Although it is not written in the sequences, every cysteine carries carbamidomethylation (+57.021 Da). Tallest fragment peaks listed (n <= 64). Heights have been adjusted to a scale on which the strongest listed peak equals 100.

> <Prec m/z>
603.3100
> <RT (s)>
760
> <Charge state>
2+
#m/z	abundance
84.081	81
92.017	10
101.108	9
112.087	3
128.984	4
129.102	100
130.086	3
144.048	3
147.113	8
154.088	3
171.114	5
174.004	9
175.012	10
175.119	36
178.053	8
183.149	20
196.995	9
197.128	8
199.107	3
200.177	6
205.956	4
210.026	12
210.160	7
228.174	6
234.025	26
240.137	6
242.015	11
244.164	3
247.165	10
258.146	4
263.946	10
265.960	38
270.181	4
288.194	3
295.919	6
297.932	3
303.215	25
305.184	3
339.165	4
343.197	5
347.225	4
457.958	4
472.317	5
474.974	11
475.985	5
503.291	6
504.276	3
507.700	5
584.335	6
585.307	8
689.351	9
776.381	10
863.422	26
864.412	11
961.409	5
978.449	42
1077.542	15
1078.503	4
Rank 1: KVDSSGEAEKR [0.99]
Molecular formula: C48H84N16O20
Error: +0.6 ppm
Intensity explained: 39%
Bond coverage: 7 of 10
Taxon: Mus musculus
Precursor neutral mass: 1204.605 Da
Fragment ions: 84.08 immonium K-NH3; 101.11 a1; 112.09 immonium R-NH3; 175.12 y1; 200.18 a2; 210.16 b2-H2O; 228.17 b2; 303.22 y2; 343.20 b3; 503.29 y4; 689.35 y6; 776.38 y7; 863.42 y8; 961.41 y9-NH3; 978.45 y9

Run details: Sample organism: Mus musculus. Peptides were produced with trypsin as the protease. Instrument: LTQ Orbitrap Velos, HCD.